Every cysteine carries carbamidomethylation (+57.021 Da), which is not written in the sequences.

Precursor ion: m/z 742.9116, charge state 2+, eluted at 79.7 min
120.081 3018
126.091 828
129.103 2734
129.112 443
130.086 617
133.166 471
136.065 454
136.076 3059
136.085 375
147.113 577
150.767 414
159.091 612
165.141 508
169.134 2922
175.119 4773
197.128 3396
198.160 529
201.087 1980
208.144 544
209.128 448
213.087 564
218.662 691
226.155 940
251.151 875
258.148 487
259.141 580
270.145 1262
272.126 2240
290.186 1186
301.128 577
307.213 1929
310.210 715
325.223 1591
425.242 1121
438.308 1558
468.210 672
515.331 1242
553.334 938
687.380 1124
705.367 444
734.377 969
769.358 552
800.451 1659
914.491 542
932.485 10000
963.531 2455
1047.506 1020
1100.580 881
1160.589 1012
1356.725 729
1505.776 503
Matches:
1. KPVIDPTPFSLDR | 0.99
Mods: none
Explained intensity: 56%
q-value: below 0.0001
Observed mass: 1483.809 Da
Peaks accounted for: 120.081 -> imm(F), 129.112 -> imm(R), 169.134 -> internal PV-28, 175.119 -> y1, 197.128 -> internal PV, 198.160 -> a2, 208.144 -> b2-18, 209.128 -> b2-17, 213.087 -> internal DP, 226.155 -> b2, 307.213 -> b3-18, 310.210 -> internal PVI, 325.223 -> b3, 425.242 -> internal PVID, 438.308 -> b4, 553.334 -> b5, 734.377 -> y6, 932.485 -> y8, 1047.506 -> y9, 1160.589 -> y10, 1356.725 -> y12
Likely interfering peptide: AEAIHYIGDLVQR/2 at m/z 742.90, with 201.087 -> b2, 272.126 -> b3, 515.331 -> y4, 687.380 -> y6, 963.531 -> y8, 1100.580 -> y9

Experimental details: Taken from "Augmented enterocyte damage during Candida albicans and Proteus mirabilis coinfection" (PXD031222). The study covers Candida albicans and Proteus mirabilis HI4320. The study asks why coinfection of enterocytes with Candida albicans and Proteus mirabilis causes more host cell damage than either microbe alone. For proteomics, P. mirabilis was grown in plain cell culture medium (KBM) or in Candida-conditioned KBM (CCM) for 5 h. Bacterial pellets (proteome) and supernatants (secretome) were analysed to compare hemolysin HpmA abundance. Peptides were produced with trypsin as the protease. MS used: Q Exactive HF.